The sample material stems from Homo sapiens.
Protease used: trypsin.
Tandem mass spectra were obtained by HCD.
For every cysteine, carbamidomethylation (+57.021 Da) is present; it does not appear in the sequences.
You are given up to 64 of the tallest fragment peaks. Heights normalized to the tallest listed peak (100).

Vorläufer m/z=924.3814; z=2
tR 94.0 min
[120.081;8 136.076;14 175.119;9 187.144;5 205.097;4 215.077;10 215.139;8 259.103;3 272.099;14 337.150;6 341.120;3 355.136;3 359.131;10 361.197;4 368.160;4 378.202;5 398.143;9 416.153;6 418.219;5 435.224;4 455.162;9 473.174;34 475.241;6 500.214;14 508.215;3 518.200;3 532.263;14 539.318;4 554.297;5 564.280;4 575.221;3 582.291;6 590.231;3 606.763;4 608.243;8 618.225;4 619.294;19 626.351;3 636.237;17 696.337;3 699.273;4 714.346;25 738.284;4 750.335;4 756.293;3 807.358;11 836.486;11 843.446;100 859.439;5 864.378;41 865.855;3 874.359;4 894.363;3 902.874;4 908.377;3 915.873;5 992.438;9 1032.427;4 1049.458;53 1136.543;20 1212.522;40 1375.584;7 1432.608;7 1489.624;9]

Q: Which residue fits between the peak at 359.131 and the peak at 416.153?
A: gap=57.022; residue=glycine (G); residue mass=57.021

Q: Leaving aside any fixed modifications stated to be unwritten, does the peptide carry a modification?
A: Yes, specifically carbamylation on the N-terminus.

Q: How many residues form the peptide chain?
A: Peptide length = 20 residues.

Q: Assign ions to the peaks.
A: immonium Y = 136.076; y1 = 175.119; b3 = 215.077; int GGGS = 259.103; b4 = 272.099; b5-H2O = 341.120; b5 = 359.131; y2 = 361.197; b6-H2O = 398.143; b6 = 416.153; y3 = 418.219; b7-H2O = 455.162; b7 = 473.174; y4 = 475.241; y5 = 532.263; y12^2 = 606.763; a8 = 608.243; b8-H2O = 618.225; y6 = 619.294; b8 = 636.237; y7 = 750.335; y8 = 807.358; y9 = 864.378; y19-NH3^2 = 865.855; y19^2 = 874.359; parent-NH3^2 = 915.873; y10 = 992.438; y11-NH3 = 1032.427; y11 = 1049.458; y12 = 1212.522; y13 = 1375.584; y14 = 1432.608; y15 = 1489.624

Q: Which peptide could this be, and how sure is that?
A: [+43.0058]-GGGGSGGYYGQGGMSGGGWR (99%)